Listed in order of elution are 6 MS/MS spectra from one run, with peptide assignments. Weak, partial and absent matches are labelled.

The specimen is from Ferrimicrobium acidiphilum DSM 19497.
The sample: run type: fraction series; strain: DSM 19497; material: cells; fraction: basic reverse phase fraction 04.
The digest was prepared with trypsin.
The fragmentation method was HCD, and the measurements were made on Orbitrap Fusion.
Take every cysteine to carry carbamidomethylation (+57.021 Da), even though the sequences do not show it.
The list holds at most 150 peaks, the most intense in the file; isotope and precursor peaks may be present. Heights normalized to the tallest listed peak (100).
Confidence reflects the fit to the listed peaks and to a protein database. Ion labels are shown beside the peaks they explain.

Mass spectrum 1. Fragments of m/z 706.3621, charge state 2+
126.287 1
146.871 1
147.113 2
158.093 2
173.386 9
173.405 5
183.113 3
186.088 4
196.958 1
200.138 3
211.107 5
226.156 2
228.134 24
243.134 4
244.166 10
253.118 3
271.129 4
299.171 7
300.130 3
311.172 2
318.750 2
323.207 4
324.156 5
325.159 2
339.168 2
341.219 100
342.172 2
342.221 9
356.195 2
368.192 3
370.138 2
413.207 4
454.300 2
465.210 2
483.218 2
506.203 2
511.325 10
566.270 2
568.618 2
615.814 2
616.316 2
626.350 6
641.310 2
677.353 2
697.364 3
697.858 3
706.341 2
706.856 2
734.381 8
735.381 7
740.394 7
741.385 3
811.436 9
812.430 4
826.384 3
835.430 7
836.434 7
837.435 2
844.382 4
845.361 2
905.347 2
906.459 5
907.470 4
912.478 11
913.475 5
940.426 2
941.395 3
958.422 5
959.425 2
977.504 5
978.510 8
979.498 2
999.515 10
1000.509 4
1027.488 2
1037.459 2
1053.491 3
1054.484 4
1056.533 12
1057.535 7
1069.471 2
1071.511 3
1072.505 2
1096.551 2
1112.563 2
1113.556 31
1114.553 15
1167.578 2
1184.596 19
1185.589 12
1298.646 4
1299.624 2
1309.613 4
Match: not identified

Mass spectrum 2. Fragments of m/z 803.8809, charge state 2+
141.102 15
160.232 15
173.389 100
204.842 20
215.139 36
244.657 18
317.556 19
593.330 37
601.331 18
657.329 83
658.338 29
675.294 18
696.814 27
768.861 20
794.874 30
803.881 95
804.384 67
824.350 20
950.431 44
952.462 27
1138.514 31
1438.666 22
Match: no peptide assigned

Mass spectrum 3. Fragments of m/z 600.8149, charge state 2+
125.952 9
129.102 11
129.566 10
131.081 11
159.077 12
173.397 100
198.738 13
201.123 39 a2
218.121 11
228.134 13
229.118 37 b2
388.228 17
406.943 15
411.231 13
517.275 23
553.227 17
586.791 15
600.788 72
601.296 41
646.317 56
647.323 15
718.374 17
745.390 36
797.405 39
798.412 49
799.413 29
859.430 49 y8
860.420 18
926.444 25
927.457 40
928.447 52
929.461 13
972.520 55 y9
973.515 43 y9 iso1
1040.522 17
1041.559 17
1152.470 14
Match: LDILDQEAAGR
Posterior probability: 0.50
Alternative assignments: none of these, 0.50

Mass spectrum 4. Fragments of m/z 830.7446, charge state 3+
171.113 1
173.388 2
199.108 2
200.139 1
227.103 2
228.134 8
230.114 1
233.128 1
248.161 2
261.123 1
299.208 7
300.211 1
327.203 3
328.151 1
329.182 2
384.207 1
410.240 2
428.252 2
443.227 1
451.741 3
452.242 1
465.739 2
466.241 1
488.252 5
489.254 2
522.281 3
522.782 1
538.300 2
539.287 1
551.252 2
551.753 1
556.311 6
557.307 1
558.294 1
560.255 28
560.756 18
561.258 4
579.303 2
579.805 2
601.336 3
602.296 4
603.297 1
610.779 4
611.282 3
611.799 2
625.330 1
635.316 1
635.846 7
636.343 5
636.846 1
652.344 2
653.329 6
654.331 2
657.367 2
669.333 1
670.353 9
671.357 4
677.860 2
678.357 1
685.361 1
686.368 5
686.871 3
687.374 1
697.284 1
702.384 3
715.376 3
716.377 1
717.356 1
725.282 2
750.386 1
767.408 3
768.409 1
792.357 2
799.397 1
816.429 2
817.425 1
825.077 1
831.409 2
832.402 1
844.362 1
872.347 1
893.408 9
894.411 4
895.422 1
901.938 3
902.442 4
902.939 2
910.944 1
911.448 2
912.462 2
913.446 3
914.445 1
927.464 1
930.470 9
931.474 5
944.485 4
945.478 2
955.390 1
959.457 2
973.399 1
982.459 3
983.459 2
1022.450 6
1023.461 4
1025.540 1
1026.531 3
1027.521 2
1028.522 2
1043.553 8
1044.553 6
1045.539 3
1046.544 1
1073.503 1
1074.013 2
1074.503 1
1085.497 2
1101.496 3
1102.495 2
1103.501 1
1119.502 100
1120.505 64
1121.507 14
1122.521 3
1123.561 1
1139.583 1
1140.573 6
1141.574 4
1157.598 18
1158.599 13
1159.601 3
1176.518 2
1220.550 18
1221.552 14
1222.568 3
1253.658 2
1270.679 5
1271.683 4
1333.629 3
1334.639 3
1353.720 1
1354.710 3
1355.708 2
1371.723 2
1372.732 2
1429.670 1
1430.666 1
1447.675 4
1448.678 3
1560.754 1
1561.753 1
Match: no reliable match

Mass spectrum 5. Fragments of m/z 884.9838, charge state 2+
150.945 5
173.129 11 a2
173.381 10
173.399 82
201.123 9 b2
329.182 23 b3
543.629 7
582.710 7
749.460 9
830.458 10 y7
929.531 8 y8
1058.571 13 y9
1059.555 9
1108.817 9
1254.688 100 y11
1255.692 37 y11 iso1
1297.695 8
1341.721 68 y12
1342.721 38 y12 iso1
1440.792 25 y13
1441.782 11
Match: SLQVSPVEVLEWVAGR
Posterior probability: 0.90
Formula: C80H129N21O24
Theoretical neutral mass: 1767.9519 Da
Matched intensity: 68%
Taxon: Ferrimicrobium acidiphilum
Order not fixed by the main ion series: S1-L2, P6-V7, L10-R16

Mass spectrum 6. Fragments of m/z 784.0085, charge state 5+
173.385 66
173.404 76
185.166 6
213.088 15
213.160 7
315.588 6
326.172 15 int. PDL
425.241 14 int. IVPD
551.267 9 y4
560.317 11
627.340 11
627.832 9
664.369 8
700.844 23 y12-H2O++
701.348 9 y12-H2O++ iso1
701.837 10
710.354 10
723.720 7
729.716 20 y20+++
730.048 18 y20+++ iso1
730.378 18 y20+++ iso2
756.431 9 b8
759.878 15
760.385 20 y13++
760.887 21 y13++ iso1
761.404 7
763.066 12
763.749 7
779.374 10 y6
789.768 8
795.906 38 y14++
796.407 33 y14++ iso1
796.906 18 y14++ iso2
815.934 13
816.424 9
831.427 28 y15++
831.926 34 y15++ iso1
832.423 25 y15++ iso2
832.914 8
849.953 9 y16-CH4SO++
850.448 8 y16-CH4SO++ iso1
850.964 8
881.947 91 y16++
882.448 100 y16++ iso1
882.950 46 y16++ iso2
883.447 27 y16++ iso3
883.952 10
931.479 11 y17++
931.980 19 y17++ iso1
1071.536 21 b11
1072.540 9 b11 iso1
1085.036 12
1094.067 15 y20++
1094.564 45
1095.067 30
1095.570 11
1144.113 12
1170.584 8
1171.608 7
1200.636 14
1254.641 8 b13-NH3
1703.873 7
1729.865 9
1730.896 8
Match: TGINGLSIADEVTM(ox)VIVPDLVTAATRPDGTIDLAM(ox)WK
Posterior probability: 0.90
Formula: C171H283N43O57S2
Theoretical neutral mass: 3915.0009 Da
Matched intensity: 59%
Taxon: Ferrimicrobium acidiphilum
Order not fixed by the main ion series: T1-I8, A9-E11, V12-V17, P18-L20, T25-I31, D32-L33, A34-K37